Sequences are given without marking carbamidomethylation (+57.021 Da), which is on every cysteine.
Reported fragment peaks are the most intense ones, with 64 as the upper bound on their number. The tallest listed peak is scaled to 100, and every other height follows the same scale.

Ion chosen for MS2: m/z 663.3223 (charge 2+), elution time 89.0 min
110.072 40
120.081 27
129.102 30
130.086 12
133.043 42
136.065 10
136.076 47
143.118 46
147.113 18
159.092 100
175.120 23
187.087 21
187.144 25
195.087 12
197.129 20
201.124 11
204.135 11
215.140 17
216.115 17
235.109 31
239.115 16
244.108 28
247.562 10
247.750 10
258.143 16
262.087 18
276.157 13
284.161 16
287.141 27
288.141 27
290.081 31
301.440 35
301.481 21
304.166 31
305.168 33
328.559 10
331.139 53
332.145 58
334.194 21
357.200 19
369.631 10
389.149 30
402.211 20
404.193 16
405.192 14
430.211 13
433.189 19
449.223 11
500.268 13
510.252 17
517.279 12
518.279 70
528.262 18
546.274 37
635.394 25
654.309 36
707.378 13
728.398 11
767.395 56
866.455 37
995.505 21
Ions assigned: y(1) 147.113, y(2) 276.157, y(4) 510.252, y(6) 654.309, y(7) 767.395, y(8) 866.455, y(9) 995.505, b(3) 331.139, y(1)-H2O 129.102, y(1)-NH3 130.086, y(2)-H2O 258.143, a(2) 143.118, int(CEV) 389.149, imm. C(cam) 133.043, imm. Y 136.076
Peptide matches: {"GICEVISGAYEK": "99%"}
Molecular formula: C57H92N14O20S
Theoretical neutral mass: 1324.6333 Da
Share of listed intensity explained: 31%
Residues whose order the peaks leave open: G1-C3, S7-G8, A9-Y10

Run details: The biological material was derived from Sus scrofa domesticus. The proteins had been digested by trypsin. The mass spectrometer used was Q Exactive HF, with HCD as the fragmentation method.